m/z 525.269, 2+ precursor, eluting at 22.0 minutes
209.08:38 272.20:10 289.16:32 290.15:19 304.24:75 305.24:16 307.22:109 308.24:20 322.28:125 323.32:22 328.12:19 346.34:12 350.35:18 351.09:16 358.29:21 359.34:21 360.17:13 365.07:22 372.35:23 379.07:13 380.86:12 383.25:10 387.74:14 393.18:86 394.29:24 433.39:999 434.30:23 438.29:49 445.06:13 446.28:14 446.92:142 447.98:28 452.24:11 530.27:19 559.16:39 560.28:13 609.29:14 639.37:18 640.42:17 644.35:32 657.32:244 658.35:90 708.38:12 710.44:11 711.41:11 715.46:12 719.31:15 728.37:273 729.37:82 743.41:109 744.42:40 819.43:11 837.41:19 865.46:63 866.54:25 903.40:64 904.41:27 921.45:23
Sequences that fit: {"AIHAHNVC(+57.02)K": "confident, 99%"}
Elemental formula: C44H72N16O12S
Share of listed intensity explained: 75%
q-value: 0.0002
Protein match: Fibrinogen C-terminal domain-containing protein (B9G79_06395, A0A1Z3N6X0)
Neutral mass: 1048.523 Da
Stretches of unproven order: A1-I2, H5-N6
Fragment annotation:
m/z 289.16: y2-H2O+
m/z 304.24: b3-H2O+
m/z 307.22: y2+
m/z 322.28: b3+
m/z 393.18: b4+
m/z 394.29: b4+ isotope
m/z 433.39: y7++
m/z 644.35: b6+
m/z 657.32: y5+
m/z 658.35: y5+ isotope
m/z 728.37: y6+
m/z 729.37: y6+ isotope
m/z 743.41: b7+
m/z 744.42: b7+ isotope
m/z 865.46: y7+
m/z 866.54: y7+ isotope
m/z 903.40: b8+
m/z 904.41: b8+ isotope

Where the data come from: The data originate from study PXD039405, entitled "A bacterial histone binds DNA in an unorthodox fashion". Sample details: organism: Bdellovibrio bacteriovorus; material: cells; extract: sucrose gradient top fraction (soluble cytosolic proteins); method: LTQ Orbitrap Velos, CID, 120 min stepped gradient. Enzyme: trypsin. Fragmentation used: CID. Low-resolution MS/MS; allow 0.5 m/z on fragment masses.